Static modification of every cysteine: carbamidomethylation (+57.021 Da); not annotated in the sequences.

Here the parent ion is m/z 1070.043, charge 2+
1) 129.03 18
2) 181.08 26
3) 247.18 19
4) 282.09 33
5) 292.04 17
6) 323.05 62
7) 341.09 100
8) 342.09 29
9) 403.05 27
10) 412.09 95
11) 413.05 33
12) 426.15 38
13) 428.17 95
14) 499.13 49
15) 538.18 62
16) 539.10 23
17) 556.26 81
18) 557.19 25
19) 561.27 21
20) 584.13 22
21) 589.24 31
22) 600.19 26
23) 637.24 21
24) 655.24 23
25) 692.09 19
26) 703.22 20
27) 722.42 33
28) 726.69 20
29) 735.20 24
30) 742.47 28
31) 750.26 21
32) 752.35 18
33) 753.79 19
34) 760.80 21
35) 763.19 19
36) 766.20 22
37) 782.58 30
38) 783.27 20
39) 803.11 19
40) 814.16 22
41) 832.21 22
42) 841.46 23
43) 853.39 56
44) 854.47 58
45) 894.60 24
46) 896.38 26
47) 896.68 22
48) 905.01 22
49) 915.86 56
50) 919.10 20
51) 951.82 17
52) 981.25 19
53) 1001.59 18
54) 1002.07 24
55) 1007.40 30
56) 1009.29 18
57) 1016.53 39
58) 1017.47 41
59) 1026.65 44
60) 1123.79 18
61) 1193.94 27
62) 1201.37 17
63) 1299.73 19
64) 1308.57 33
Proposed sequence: (-17.03)-QTQASGFEYQYPTVKPALK
Probability correct: 99%
Modified residues: cyclisation to pyroglutamate on the N-terminus
Bonds covered: 11 of 18
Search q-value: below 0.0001
Organism: Trichodesmium erythraeum
Neutral mass: 2138.071 Da
Marked peaks: 428.17 -> y4, 556.26 -> y5, 655.24 -> y6, 853.39 -> y8, 1016.53 -> y9, 341.09 -> b3, 412.09 -> b4, 499.13 -> b5, 703.22 -> b7, 832.21 -> b8, 905.01 -> b16^2, 129.03 -> y1-H2O, 323.05 -> b3-H2O, 538.18 -> b6-H2O, 413.05 -> b4+i, 557.19 -> y5+i

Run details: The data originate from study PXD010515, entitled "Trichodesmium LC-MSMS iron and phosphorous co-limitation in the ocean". The sample was taken from Trichodesmium erythraeum IMS101. The proteins had been digested by trypsin. Recorded on Orbitrap Fusion. Expect fragment mass errors of up to 0.5 m/z.